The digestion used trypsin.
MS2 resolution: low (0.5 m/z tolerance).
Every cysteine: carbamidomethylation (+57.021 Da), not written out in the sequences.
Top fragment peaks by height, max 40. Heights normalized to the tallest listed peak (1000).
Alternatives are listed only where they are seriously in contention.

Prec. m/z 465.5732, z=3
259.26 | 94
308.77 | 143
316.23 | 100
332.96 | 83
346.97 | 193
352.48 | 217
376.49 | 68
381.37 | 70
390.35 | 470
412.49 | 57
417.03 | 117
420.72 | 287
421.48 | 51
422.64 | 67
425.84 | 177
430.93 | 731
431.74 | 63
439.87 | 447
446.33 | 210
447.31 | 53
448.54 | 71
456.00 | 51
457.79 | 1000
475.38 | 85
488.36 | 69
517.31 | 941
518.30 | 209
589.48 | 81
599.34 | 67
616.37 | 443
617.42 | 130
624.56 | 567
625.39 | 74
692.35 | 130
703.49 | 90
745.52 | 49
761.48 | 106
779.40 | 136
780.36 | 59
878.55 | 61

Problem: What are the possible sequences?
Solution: AAHPEWSVAEVAK
Confidence: confident

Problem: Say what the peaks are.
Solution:
y4 446.33
y5 517.31
y5²⁺ 259.26
y6 616.37
y6²⁺ 308.77
y7 703.49
y7²⁺ 352.48
b6 692.35
b6²⁺ 346.97
b7 779.40
b7²⁺ 390.35
b8 878.55
b8²⁺ 439.87
b9²⁺ 475.38
b11²⁺ 589.48
b12²⁺ 624.56
y6-NH3 599.34
b5-H2O 488.36
b7-H2O²⁺ 381.37
b8-H2O²⁺ 430.93
y4+i 447.31
y5+i 518.30
y6+i 617.42
b7+i 780.36